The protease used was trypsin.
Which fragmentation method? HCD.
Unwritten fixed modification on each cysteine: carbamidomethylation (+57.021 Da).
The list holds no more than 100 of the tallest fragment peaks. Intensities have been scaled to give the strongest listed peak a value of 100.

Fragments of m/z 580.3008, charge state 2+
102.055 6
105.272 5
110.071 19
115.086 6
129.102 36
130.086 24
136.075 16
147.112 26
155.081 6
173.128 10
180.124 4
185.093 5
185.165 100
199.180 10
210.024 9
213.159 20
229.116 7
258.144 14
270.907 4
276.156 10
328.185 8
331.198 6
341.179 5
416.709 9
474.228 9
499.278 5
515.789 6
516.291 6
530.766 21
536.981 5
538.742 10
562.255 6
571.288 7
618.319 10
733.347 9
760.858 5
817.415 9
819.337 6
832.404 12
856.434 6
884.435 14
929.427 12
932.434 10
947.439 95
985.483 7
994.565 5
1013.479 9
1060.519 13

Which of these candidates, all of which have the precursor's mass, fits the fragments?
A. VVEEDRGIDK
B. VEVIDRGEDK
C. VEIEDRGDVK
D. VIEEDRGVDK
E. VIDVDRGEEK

The answer is VIDVDRGEEK, option E.

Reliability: very high, 99%
Fragment matches:
y1 147.112
y2 276.156
y5 618.319
y6 733.347
y7 832.404
y7++ 416.709
y8 947.439
y8++ 474.228
y9 1060.519
y9++ 530.766
b2 213.159
b3 328.185
b8 884.435
b9 1013.479
y1-H2O 129.102
y1-NH3 130.086
y2-H2O 258.144
y8-H2O 929.427
b6-NH3++ 341.179
a2 185.165
precursor-H2O++ 571.288
int ID 229.116
Imm-E 102.055